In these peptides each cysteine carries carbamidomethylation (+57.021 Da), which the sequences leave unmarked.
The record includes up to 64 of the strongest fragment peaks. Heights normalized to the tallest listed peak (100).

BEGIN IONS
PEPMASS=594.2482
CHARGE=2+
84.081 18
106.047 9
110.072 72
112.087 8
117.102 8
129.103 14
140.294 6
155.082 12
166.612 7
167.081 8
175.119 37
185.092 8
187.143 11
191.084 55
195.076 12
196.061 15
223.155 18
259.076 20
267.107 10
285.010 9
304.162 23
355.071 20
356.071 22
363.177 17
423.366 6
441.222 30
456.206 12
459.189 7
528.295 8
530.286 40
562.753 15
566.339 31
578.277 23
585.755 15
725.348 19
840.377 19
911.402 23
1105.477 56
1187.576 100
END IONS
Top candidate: EM(ox)ADFHHER, firm, 99%
Explained intensity: 36%
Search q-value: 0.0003
Measured neutral mass: 1186.482 Da
Fragment matches:
imm H	110.072
y1+	175.119
y3+	441.222
y2+	304.162
y4+	578.277
y7+	911.402
b2-H2O+	259.076
y6+	840.377
y5+	725.348
y5++	363.177
y7++	456.206
imm R-NH3	112.087

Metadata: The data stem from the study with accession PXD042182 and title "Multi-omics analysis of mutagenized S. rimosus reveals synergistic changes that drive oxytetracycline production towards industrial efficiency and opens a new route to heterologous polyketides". In terms of species, the sample is from Streptomyces rimosus subsp. rimosus. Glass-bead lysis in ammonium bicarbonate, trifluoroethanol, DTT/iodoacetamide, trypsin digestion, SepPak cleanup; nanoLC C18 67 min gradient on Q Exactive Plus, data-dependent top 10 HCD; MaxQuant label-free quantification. Recorded for this sample: material: cells. The protease here was trypsin. Note that fragments of known charge are reported as if singly charged.